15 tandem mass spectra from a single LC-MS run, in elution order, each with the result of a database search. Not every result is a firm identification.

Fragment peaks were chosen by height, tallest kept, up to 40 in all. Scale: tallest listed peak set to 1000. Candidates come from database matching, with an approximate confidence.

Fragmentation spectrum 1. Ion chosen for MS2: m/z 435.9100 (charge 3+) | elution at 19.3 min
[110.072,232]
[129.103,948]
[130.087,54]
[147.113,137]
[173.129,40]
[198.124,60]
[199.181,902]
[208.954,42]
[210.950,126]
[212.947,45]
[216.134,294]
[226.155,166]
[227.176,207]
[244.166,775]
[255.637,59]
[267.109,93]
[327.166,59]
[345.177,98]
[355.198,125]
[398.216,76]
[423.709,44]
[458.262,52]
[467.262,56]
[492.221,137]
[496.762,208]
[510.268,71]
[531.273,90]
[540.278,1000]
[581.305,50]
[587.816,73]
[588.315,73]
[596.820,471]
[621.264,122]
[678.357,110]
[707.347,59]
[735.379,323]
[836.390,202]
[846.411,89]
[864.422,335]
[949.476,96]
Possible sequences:
#1 LLSKEGPAHEPK - 0.99
Peak annotations:
[110.072,232] imm H
[129.103,948] y1-H2O+
[130.087,54] y1-NH3+
[147.113,137] y1+
[173.129,40] unknown
[198.124,60] internal-SK-H2O
[199.181,902] a2+
[208.954,42] unknown
[210.950,126] unknown
[212.947,45] unknown
[216.134,294] internal-SK
[226.155,166] y2-H2O+
[227.176,207] b2+
[244.166,775] y2+
[255.637,59] y4++
[267.109,93] internal-HE
[327.166,59] internal-SKE-H2O
[345.177,98] internal-SKE
[355.198,125] y3-H2O+
[398.216,76] y11+++
[423.709,44] y8-H2O++
[458.262,52] internal-LSKE
[467.262,56] b9++
[492.221,137] unknown
[496.762,208] y9++
[510.268,71] y4+
[531.273,90] y10-H2O++
[540.278,1000] y10++
[581.305,50] y5+
[587.816,73] y11-H2O++
[588.315,73] y11-H2O++ isotope
[596.820,471] y11++
[621.264,122] unknown
[678.357,110] y6+
[707.347,59] unknown
[735.379,323] y7+
[836.390,202] unknown
[846.411,89] y8-H2O+
[864.422,335] y8+
[949.476,96] unknown

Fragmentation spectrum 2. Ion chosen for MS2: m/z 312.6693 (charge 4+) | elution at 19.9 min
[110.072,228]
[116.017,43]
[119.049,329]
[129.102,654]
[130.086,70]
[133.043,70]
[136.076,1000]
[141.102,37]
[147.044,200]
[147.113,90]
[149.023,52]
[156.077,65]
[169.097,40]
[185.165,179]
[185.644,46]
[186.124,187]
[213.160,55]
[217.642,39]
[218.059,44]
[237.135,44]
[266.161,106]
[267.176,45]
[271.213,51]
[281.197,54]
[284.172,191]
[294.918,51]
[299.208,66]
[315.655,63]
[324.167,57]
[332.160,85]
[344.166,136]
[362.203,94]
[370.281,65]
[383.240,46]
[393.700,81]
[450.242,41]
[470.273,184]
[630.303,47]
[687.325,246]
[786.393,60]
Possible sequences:
#1 YGKIVGC[Carbamidomethyl]SVHK - 0.99
Peak annotations:
[110.072,228] imm H
[116.017,43] unknown
[119.049,329] unknown
[129.102,654] y1-H2O+
[130.086,70] y1-NH3+
[133.043,70] imm C(cam)
[136.076,1000] imm Y
[141.102,37] unknown
[147.044,200] unknown
[147.113,90] y1+
[149.023,52] unknown
[156.077,65] unknown
[169.097,40] unknown
[185.165,179] internal-IV-CO
[185.644,46] unknown
[186.124,187] internal-GK
[213.160,55] internal-IV
[217.642,39] unknown
[218.059,44] internal-GC[Carbamidomethyl]
[237.135,44] internal-VH
[266.161,106] y2-H2O+
[267.176,45] unknown
[271.213,51] unknown
[281.197,54] unknown
[284.172,191] y2+
[294.918,51] unknown
[299.208,66] internal-GKI
[315.655,63] y5++
[324.167,57] internal-SVH
[332.160,85] b3-NH3+
[344.166,136] y6++
[362.203,94] y10+++
[370.281,65] unknown
[383.240,46] y3+
[393.700,81] y7++
[450.242,41] y8++
[470.273,184] y4+
[630.303,47] y5+
[687.325,246] y6+
[786.393,60] y7+

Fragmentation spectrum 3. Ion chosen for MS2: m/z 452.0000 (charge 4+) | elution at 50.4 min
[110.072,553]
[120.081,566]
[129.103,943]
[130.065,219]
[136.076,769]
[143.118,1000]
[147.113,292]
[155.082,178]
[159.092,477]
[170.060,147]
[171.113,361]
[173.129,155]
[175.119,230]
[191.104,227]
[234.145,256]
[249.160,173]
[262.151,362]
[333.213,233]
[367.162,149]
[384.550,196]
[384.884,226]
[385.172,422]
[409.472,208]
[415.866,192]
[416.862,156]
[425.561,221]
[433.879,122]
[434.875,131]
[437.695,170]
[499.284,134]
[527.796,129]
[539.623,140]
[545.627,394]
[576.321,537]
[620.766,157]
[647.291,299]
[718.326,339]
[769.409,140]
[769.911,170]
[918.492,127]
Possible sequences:
#1 AVPGTEVPGHKNWVVSK - 0.99
Peak annotations:
[110.072,553] imm H
[120.081,566] unknown
[129.103,943] y1-H2O+
[130.065,219] unknown
[136.076,769] unknown
[143.118,1000] a2+
[147.113,292] y1+
[155.082,178] unknown
[159.092,477] imm W
[170.060,147] unknown
[171.113,361] b2+
[173.129,155] unknown
[175.119,230] unknown
[191.104,227] unknown
[234.145,256] y2+
[249.160,173] unknown
[262.151,362] unknown
[333.213,233] y3+
[367.162,149] unknown
[384.550,196] y10+++
[384.884,226] y10+++ isotope
[385.172,422] internal-PGTE
[409.472,208] y15++++
[415.866,192] unknown
[416.862,156] unknown
[425.561,221] unknown
[433.879,122] unknown
[434.875,131] unknown
[437.695,170] unknown
[499.284,134] y8++
[527.796,129] y9++
[539.623,140] unknown
[545.627,394] y15+++
[576.321,537] y10++
[620.766,157] unknown
[647.291,299] unknown
[718.326,339] unknown
[769.409,140] y14++
[769.911,170] y14++ isotope
[918.492,127] unknown

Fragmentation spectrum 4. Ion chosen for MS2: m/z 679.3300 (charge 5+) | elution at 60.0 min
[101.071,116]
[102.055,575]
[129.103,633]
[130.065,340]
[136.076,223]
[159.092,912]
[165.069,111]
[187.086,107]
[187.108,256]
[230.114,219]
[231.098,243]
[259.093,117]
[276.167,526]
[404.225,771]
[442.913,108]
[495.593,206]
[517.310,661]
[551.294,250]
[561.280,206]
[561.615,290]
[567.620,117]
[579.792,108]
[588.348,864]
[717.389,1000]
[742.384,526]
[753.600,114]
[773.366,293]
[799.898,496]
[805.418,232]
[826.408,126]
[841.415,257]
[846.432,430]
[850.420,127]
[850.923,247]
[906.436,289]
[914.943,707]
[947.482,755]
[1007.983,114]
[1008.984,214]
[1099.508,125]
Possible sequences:
#1 KKEIEESKEPGVEDTEWSNTQTEEAIQTR via the M+1 peak - 0.90
Peak annotations:
[101.071,116] imm Q
[102.055,575] imm E
[129.103,633] b2++
[130.065,340] unknown
[136.076,223] unknown
[159.092,912] imm W
[165.069,111] unknown
[187.086,107] unknown
[187.108,256] unknown
[230.114,219] internal-TQ
[231.098,243] internal-TE
[259.093,117] internal-EE
[276.167,526] y2+
[404.225,771] y3+
[442.913,108] unknown
[495.593,206] unknown
[517.310,661] y4+
[551.294,250] b9++
[561.280,206] unknown
[561.615,290] unknown
[567.620,117] unknown
[579.792,108] y10-H2O++
[588.348,864] y5+
[717.389,1000] y6+
[742.384,526] b13++
[753.600,114] unknown
[773.366,293] y13-H2O++
[799.898,496] b14++
[805.418,232] unknown
[826.408,126] unknown
[841.415,257] b15-H2O++
[846.432,430] y7+
[850.420,127] b15++
[850.923,247] b15++ isotope
[906.436,289] b16-NH3++
[914.943,707] b16++
[947.482,755] y8+
[1007.983,114] b17++
[1008.984,214] unknown
[1099.508,125] b19-H2O++

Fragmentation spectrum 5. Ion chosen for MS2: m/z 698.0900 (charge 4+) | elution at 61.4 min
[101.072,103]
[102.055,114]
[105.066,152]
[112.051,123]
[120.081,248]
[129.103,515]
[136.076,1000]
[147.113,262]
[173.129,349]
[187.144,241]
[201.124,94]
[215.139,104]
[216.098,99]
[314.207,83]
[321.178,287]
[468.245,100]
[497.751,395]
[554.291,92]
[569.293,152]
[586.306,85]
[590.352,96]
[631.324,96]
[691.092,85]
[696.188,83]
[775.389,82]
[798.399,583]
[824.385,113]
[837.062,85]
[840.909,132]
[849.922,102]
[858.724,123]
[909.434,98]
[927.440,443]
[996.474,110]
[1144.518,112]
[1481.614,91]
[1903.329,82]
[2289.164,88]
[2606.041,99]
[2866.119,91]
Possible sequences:
#1 TVNKHGDEIITSTTSNYETQTFSSK via the M+1 peak - 0.90
Peak annotations:
[101.072,103] imm Q
[102.055,114] imm E
[105.066,152] unknown
[112.051,123] unknown
[120.081,248] imm F
[129.103,515] y1-H2O+
[136.076,1000] imm Y
[147.113,262] y1+
[173.129,349] a2+
[187.144,241] internal-IT-CO
[201.124,94] b2+
[215.139,104] internal-IT
[216.098,99] unknown
[314.207,83] unknown
[321.178,287] y3+
[468.245,100] y4+
[497.751,395] b9++
[554.291,92] b10++
[569.293,152] y5+
[586.306,85] unknown
[590.352,96] unknown
[631.324,96] unknown
[691.092,85] unknown
[696.188,83] unknown
[775.389,82] unknown
[798.399,583] y7+
[824.385,113] unknown
[837.062,85] unknown
[840.909,132] b16-H2O++
[849.922,102] b16++
[858.724,123] unknown
[909.434,98] y8-H2O+
[927.440,443] y8+
[996.474,110] unknown
[1144.518,112] unknown
[1481.614,91] unknown
[1903.329,82] unknown
[2289.164,88] unknown
[2606.041,99] unknown
[2866.119,91] unknown

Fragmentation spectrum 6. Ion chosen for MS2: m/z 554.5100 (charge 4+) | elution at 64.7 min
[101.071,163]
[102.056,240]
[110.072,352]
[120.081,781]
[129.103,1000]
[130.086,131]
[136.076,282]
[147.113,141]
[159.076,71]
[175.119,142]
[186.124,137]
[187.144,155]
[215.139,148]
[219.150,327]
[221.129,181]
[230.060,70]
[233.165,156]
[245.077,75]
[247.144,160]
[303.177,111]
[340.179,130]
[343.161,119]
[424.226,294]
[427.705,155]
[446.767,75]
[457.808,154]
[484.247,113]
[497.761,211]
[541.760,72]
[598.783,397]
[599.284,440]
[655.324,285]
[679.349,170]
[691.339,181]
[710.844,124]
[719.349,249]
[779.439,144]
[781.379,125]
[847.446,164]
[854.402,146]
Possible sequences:
#1 VFQ[Deamidated]GTDEQLNDLYHNHQR - 0.75
#2 VFQGTDEQ[Deamidated]LNDLYHNHQR - 0.15
#3 VFQGTDEQLNDLYHNHQR via the M+1 peak - 0.10
Peak annotations for the leading candidate:
[101.071,163] imm Q
[102.056,240] imm E
[110.072,352] imm H
[120.081,781] imm F
[129.103,1000] unknown
[130.086,131] unknown
[136.076,282] imm Y
[147.113,141] unknown
[159.076,71] internal-GT
[175.119,142] y1+
[186.124,137] unknown
[187.144,155] unknown
[215.139,148] unknown
[219.150,327] a2+
[221.129,181] unknown
[230.060,70] unknown
[233.165,156] unknown
[245.077,75] internal-DE
[247.144,160] b2+
[303.177,111] y2+
[340.179,130] unknown
[343.161,119] internal-LND
[424.226,294] unknown
[427.705,155] y6++
[446.767,75] unknown
[457.808,154] unknown
[484.247,113] y7++
[497.761,211] unknown
[541.760,72] y8++
[598.783,397] y9++
[599.284,440] y9++ isotope
[655.324,285] y10++
[679.349,170] unknown
[691.339,181] y5+
[710.844,124] y11-NH3++
[719.349,249] y11++
[779.439,144] unknown
[781.379,125] unknown
[847.446,164] unknown
[854.402,146] y6+

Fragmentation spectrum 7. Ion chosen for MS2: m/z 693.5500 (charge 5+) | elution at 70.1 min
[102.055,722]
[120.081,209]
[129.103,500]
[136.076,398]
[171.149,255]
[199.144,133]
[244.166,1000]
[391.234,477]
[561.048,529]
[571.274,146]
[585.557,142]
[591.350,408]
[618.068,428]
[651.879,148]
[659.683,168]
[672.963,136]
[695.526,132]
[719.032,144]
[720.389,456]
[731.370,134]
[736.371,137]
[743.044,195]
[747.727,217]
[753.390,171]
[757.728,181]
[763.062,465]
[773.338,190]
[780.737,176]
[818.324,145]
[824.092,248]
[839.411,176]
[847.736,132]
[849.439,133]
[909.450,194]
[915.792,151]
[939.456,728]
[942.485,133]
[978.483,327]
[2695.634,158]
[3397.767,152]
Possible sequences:
#1 QTEEKEKKEKPKSDKTEEIAEEEETVFPK - 0.60
#2 another sequence or form - 0.40
Peak annotations:
[102.055,722] imm E
[120.081,209] imm F
[129.103,500] y1-H2O+
[136.076,398] unknown
[171.149,255] unknown
[199.144,133] unknown
[244.166,1000] y2+
[391.234,477] y3+
[561.048,529] unknown
[571.274,146] unknown
[585.557,142] unknown
[591.350,408] y5+
[618.068,428] unknown
[651.879,148] unknown
[659.683,168] unknown
[672.963,136] unknown
[695.526,132] unknown
[719.032,144] unknown
[720.389,456] y6+
[731.370,134] unknown
[736.371,137] unknown
[743.044,195] unknown
[747.727,217] unknown
[753.390,171] unknown
[757.728,181] unknown
[763.062,465] unknown
[773.338,190] unknown
[780.737,176] unknown
[818.324,145] unknown
[824.092,248] unknown
[839.411,176] unknown
[847.736,132] unknown
[849.439,133] y7+
[909.450,194] unknown
[915.792,151] unknown
[939.456,728] unknown
[942.485,133] unknown
[978.483,327] y8+
[2695.634,158] unknown
[3397.767,152] unknown

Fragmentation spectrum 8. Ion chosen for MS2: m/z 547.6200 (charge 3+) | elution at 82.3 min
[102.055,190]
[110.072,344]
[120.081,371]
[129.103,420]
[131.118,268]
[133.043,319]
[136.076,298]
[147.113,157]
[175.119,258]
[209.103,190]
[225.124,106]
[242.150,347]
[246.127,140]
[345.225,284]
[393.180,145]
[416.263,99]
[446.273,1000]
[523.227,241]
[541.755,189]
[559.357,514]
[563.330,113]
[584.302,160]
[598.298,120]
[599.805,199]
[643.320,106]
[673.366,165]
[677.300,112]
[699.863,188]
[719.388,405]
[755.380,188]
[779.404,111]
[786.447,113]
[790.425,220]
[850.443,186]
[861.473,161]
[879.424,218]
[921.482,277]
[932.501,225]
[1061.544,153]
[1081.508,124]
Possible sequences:
#1 LQISHEAAAC[Carbamidomethyl]ITGLR via the M+1 peak - 0.90
Peak annotations:
[102.055,190] imm E
[110.072,344] imm H
[120.081,371] unknown
[129.103,420] unknown
[131.118,268] unknown
[133.043,319] imm C(cam)
[136.076,298] unknown
[147.113,157] unknown
[175.119,258] y1+
[209.103,190] unknown
[225.124,106] b2-NH3+
[242.150,347] b2+
[246.127,140] unknown
[345.225,284] y3+
[393.180,145] unknown
[416.263,99] unknown
[446.273,1000] y4+
[523.227,241] unknown
[541.755,189] unknown
[559.357,514] y5+
[563.330,113] unknown
[584.302,160] unknown
[598.298,120] unknown
[599.805,199] y11++
[643.320,106] y12++
[673.366,165] unknown
[677.300,112] unknown
[699.863,188] y13++
[719.388,405] y6+
[755.380,188] y14-NH3++
[779.404,111] b7+
[786.447,113] unknown
[790.425,220] y7+
[850.443,186] b8+
[861.473,161] unknown
[879.424,218] unknown
[921.482,277] b9+
[932.501,225] y9+
[1061.544,153] y10+
[1081.508,124] b10+

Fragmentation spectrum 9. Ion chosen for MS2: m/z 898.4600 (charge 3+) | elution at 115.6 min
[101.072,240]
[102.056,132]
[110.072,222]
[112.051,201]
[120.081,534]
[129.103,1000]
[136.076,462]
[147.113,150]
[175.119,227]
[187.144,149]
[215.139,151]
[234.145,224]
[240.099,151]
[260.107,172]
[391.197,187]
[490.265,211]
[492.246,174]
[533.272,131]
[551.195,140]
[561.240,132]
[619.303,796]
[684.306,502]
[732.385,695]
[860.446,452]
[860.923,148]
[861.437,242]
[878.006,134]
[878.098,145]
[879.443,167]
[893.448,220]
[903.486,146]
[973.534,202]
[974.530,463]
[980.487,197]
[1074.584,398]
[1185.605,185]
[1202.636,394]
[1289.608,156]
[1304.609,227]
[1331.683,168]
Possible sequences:
#1 YAKEALNLAQMQEQTLQLEQQSK via the M+1 peak - 0.90
Peak annotations:
[101.072,240] imm Q
[102.056,132] imm E
[110.072,222] unknown
[112.051,201] unknown
[120.081,534] unknown
[129.103,1000] y1-H2O+
[136.076,462] imm Y
[147.113,150] y1+
[175.119,227] unknown
[187.144,149] internal-TL-CO
[215.139,151] internal-TL
[234.145,224] y2+
[240.099,151] unknown
[260.107,172] internal-QM
[391.197,187] unknown
[490.265,211] y4+
[492.246,174] b4+
[533.272,131] unknown
[551.195,140] unknown
[561.240,132] unknown
[619.303,796] y5+
[684.306,502] unknown
[732.385,695] y6+
[860.446,452] y7+
[860.923,148] unknown
[861.437,242] unknown
[878.006,134] unknown
[878.098,145] unknown
[879.443,167] unknown
[893.448,220] unknown
[903.486,146] b8+
[973.534,202] y8+
[974.530,463] b9+
[980.487,197] unknown
[1074.584,398] y9+
[1185.605,185] y10-NH3+
[1202.636,394] y10+
[1289.608,156] unknown
[1304.609,227] unknown
[1331.683,168] y11+

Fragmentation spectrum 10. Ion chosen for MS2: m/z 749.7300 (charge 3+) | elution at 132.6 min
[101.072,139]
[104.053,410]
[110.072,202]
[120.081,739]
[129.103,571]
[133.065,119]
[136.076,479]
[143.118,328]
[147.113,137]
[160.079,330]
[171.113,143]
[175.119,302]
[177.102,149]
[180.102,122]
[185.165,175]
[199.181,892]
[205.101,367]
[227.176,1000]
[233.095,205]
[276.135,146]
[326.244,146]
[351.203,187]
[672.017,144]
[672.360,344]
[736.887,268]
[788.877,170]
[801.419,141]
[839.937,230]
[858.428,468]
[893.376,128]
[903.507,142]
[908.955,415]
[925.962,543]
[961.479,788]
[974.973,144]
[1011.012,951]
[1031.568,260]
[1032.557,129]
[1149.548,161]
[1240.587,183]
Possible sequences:
#1 ILVAGDSMDSVKQSAALC[Carbamidomethyl]LLR - 0.90
Peak annotations:
[101.072,139] imm Q
[104.053,410] imm M
[110.072,202] unknown
[120.081,739] unknown
[129.103,571] unknown
[133.065,119] unknown
[136.076,479] unknown
[143.118,328] internal-VA-CO
[147.113,137] unknown
[160.079,330] unknown
[171.113,143] internal-VA
[175.119,302] y1+
[177.102,149] unknown
[180.102,122] unknown
[185.165,175] unknown
[199.181,892] a2+
[205.101,367] unknown
[227.176,1000] b2+
[233.095,205] unknown
[276.135,146] unknown
[326.244,146] b3+
[351.203,187] unknown
[672.017,144] unknown
[672.360,344] unknown
[736.887,268] unknown
[788.877,170] unknown
[801.419,141] unknown
[839.937,230] y15++
[858.428,468] unknown
[893.376,128] unknown
[903.507,142] y8+
[908.955,415] unknown
[925.962,543] y17++
[961.479,788] y18++
[974.973,144] unknown
[1011.012,951] y19++
[1031.568,260] y9+
[1032.557,129] unknown
[1149.548,161] unknown
[1240.587,183] unknown

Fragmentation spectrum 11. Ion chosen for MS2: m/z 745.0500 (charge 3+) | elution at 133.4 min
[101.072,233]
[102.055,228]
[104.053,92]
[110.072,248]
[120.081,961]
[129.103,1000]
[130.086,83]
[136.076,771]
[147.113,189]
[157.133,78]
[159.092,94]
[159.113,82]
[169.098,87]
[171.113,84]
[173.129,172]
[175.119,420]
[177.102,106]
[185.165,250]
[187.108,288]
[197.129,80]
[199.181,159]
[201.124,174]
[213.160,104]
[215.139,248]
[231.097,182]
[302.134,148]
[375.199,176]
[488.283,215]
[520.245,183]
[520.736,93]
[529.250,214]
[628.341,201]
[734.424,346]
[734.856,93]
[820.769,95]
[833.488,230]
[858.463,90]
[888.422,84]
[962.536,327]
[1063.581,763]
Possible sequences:
#1 QNKTEAEQQITEVFVLAER - 0.90
Peak annotations:
[101.072,233] a1+
[102.055,228] imm E
[104.053,92] unknown
[110.072,248] unknown
[120.081,961] imm F
[129.103,1000] unknown
[130.086,83] unknown
[136.076,771] unknown
[147.113,189] unknown
[157.133,78] unknown
[159.092,94] unknown
[159.113,82] unknown
[169.098,87] unknown
[171.113,84] unknown
[173.129,172] unknown
[175.119,420] y1+
[177.102,106] b3-H2O++
[185.165,250] internal-VL-CO
[187.108,288] unknown
[197.129,80] internal-IT-H2O
[199.181,159] unknown
[201.124,174] unknown
[213.160,104] internal-VL
[215.139,248] internal-IT
[231.097,182] internal-TE
[302.134,148] internal-TEA
[375.199,176] y3+
[488.283,215] y4+
[520.245,183] b9-H2O++
[520.736,93] b9-NH3++
[529.250,214] b9++
[628.341,201] unknown
[734.424,346] y6+
[734.856,93] unknown
[820.769,95] unknown
[833.488,230] y7+
[858.463,90] unknown
[888.422,84] unknown
[962.536,327] y8+
[1063.581,763] y9+

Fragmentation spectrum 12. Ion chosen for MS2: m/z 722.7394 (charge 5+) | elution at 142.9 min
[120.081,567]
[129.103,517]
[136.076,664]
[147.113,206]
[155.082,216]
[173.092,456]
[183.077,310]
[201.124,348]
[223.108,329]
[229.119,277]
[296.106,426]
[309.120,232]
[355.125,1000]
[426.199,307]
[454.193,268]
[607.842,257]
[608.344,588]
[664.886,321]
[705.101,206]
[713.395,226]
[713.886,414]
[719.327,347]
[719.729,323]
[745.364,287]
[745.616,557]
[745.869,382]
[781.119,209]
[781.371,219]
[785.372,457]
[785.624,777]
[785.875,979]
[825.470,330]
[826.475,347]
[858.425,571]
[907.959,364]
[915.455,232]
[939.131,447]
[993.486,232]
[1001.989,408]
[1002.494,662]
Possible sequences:
#1 EAGDVC[Carbamidomethyl]YADVQKDGVGMVEYLRKEDMEYALR - 0.60
#2 another sequence or form - 0.40
Peak annotations:
[120.081,567] unknown
[129.103,517] unknown
[136.076,664] imm Y
[147.113,206] unknown
[155.082,216] unknown
[173.092,456] a2+
[183.077,310] b2-H2O+
[201.124,348] unknown
[223.108,329] unknown
[229.119,277] unknown
[296.106,426] unknown
[309.120,232] unknown
[355.125,1000] b4-H2O+
[426.199,307] unknown
[454.193,268] b5-H2O+
[607.842,257] unknown
[608.344,588] unknown
[664.886,321] unknown
[705.101,206] unknown
[713.395,226] unknown
[713.886,414] unknown
[719.327,347] parent-NH3^5
[719.729,323] unknown
[745.364,287] unknown
[745.616,557] unknown
[745.869,382] unknown
[781.119,209] unknown
[781.371,219] unknown
[785.372,457] unknown
[785.624,777] unknown
[785.875,979] unknown
[825.470,330] unknown
[826.475,347] unknown
[858.425,571] y13++
[907.959,364] y14++
[915.455,232] y23+++
[939.131,447] y24+++
[993.486,232] y25+++
[1001.989,408] y16++
[1002.494,662] y16++ isotope

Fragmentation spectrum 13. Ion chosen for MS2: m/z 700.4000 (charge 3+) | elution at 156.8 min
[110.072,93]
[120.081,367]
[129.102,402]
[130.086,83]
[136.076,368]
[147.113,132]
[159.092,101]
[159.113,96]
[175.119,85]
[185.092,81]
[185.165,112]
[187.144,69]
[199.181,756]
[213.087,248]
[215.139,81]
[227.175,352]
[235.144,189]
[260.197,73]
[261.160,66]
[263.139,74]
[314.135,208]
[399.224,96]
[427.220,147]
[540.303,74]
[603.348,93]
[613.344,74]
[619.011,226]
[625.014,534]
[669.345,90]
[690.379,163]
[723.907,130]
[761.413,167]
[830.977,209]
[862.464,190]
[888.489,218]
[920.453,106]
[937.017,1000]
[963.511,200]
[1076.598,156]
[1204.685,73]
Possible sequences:
#1 LLPDTILEKLTTASQTNIK - 0.90
Peak annotations:
[110.072,93] unknown
[120.081,367] unknown
[129.102,402] y1-H2O+
[130.086,83] y1-NH3+
[136.076,368] unknown
[147.113,132] y1+
[159.092,101] unknown
[159.113,96] unknown
[175.119,85] unknown
[185.092,81] internal-PD-CO
[185.165,112] unknown
[187.144,69] internal-TI-CO
[199.181,756] a2+
[213.087,248] internal-PD
[215.139,81] internal-TI
[227.175,352] b2+
[235.144,189] unknown
[260.197,73] y2+
[261.160,66] unknown
[263.139,74] unknown
[314.135,208] internal-PDT
[399.224,96] unknown
[427.220,147] internal-LPDT
[540.303,74] b5+
[603.348,93] y5+
[613.344,74] unknown
[619.011,226] unknown
[625.014,534] y17+++
[669.345,90] internal-PDTILE
[690.379,163] y6+
[723.907,130] y13++
[761.413,167] y7+
[830.977,209] y15++
[862.464,190] y8+
[888.489,218] y16++
[920.453,106] unknown
[937.017,1000] y17++
[963.511,200] y9+
[1076.598,156] y10+
[1204.685,73] y11+

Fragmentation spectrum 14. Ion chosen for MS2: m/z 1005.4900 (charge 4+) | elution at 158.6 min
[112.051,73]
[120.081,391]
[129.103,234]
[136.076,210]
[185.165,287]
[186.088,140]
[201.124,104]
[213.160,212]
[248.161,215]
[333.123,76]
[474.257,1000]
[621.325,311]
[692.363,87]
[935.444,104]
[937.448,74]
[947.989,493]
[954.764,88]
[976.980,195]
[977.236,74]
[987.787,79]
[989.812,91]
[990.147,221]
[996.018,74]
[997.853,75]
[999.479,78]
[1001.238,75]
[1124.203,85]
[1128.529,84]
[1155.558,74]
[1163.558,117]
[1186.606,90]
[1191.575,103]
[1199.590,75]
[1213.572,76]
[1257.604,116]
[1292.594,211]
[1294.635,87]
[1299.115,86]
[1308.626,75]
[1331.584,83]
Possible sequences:
#1 IVEYEKEM[Oxidation]EKMKNLIPFDQMTIEDLNEAFPETK - 0.45
#2 IVEYEKEMEKM[Oxidation]KNLIPFDQMTIEDLNEAFPETK - 0.40
These differ only in where the modification sits.
Peak annotations for the leading candidate:
[112.051,73] unknown
[120.081,391] imm F
[129.103,234] y1-H2O+
[136.076,210] imm Y
[185.165,287] a2+
[186.088,140] unknown
[201.124,104] unknown
[213.160,212] b2+
[248.161,215] y2+
[333.123,76] unknown
[474.257,1000] y4+
[621.325,311] y5+
[692.363,87] y6+
[935.444,104] y8+
[937.448,74] unknown
[947.989,493] b15++
[954.764,88] unknown
[976.980,195] unknown
[977.236,74] unknown
[987.787,79] unknown
[989.812,91] unknown
[990.147,221] unknown
[996.018,74] unknown
[997.853,75] unknown
[999.479,78] unknown
[1001.238,75] parent-NH3++++
[1124.203,85] unknown
[1128.529,84] unknown
[1155.558,74] unknown
[1163.558,117] y10+
[1186.606,90] unknown
[1191.575,103] unknown
[1199.590,75] unknown
[1213.572,76] unknown
[1257.604,116] unknown
[1292.594,211] y11+
[1294.635,87] unknown
[1299.115,86] b21-NH3++
[1308.626,75] unknown
[1331.584,83] unknown

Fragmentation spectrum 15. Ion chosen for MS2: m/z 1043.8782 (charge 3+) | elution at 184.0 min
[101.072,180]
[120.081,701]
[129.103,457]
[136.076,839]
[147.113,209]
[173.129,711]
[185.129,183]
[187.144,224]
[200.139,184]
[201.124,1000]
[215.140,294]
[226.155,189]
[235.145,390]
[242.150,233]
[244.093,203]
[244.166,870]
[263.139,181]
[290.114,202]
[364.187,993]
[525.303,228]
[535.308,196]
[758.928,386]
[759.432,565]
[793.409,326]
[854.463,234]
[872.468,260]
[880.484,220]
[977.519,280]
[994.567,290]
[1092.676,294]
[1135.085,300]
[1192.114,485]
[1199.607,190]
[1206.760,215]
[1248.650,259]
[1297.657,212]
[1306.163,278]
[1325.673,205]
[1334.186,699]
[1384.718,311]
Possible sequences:
#1 TVYVGNLNSQTTTADQLLEFFKQVGEVK - 0.90
Peak annotations:
[101.072,180] imm Q
[120.081,701] imm F
[129.103,457] y1-H2O+
[136.076,839] imm Y
[147.113,209] y1+
[173.129,711] a2+
[185.129,183] unknown
[187.144,224] unknown
[200.139,184] unknown
[201.124,1000] b2+
[215.140,294] unknown
[226.155,189] unknown
[235.145,390] internal-VY-CO
[242.150,233] internal-QL
[244.093,203] internal-DQ
[244.166,870] unknown
[263.139,181] internal-VY
[290.114,202] unknown
[364.187,993] b3+
[525.303,228] unknown
[535.308,196] unknown
[758.928,386] unknown
[759.432,565] unknown
[793.409,326] unknown
[854.463,234] unknown
[872.468,260] unknown
[880.484,220] unknown
[977.519,280] unknown
[994.567,290] unknown
[1092.676,294] unknown
[1135.085,300] y20++
[1192.114,485] y21++
[1199.607,190] unknown
[1206.760,215] unknown
[1248.650,259] y22++
[1297.657,212] unknown
[1306.163,278] unknown
[1325.673,205] y24-NH3++
[1334.186,699] y24++
[1384.718,311] unknown

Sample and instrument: The sample under study is from Homo sapiens. The study develops serial RNA interactome capture (serIC), repeated oligo-dT purification of UV-crosslinked poly(A) RNA-protein complexes, and applies it to nuclei of proliferating K562 cells to define the nuclear RNA-binding proteome. UV-crosslinked samples are compared with non-crosslinked controls across several replicate experiments. Whole proteomes of nuclear and cytoplasmic fractions are also measured for protein abundance. Recorded for this sample: strain: K562; material: nuclear fraction; extract: total protein; method: nanoLC-MS/MS Q Exactive Plus, data-dependent. The digesting enzyme was trypsin. Fragmentation by HCD.